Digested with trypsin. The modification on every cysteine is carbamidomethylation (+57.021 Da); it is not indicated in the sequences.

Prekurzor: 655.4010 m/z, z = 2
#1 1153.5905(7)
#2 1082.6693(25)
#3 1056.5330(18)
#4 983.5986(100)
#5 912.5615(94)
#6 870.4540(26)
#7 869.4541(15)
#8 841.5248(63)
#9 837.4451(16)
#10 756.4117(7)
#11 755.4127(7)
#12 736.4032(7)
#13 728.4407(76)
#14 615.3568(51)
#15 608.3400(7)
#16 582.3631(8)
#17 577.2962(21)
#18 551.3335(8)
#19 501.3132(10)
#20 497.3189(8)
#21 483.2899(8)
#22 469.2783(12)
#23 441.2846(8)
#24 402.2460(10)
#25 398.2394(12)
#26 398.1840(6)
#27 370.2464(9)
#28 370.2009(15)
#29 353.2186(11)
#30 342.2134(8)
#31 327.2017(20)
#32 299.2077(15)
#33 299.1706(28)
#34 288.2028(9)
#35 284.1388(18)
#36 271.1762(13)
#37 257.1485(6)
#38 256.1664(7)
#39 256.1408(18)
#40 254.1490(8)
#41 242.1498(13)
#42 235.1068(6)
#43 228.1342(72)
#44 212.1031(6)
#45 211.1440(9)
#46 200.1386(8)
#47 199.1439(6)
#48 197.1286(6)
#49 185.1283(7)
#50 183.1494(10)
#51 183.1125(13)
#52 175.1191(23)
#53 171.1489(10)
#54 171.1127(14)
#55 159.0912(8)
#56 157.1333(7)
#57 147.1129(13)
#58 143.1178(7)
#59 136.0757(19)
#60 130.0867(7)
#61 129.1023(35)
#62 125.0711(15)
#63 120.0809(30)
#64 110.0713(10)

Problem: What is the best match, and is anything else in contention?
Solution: AGVVAALLNVNLR (99%)

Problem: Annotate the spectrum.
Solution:
y1	175.1191
y2	288.2028
y3	402.2460
y4	501.3132
y5	615.3568
y6	728.4407
y7	841.5248
y8	912.5615
y9	983.5986
y10	1082.6693
b3	228.1342
b4	327.2017
b5	398.2394
b6	469.2783
b7	582.3631
y2-NH3	271.1762
a3	200.1386
a4	299.2077
a5	370.2464
a6	441.2846
VA-CO internal	143.1178
AL-CO internal	157.1333
VA internal	171.1127
VV-CO internal	171.1489
AL internal	185.1283
VV internal	199.1439
VAA internal	242.1498
GVV internal	256.1664
Likely interfering peptide: GVPWNFTFNVK/2 at m/z 654.84, with y1 147.1129, b3 254.1490, y5 608.3400, y6 755.4127, y7 869.4541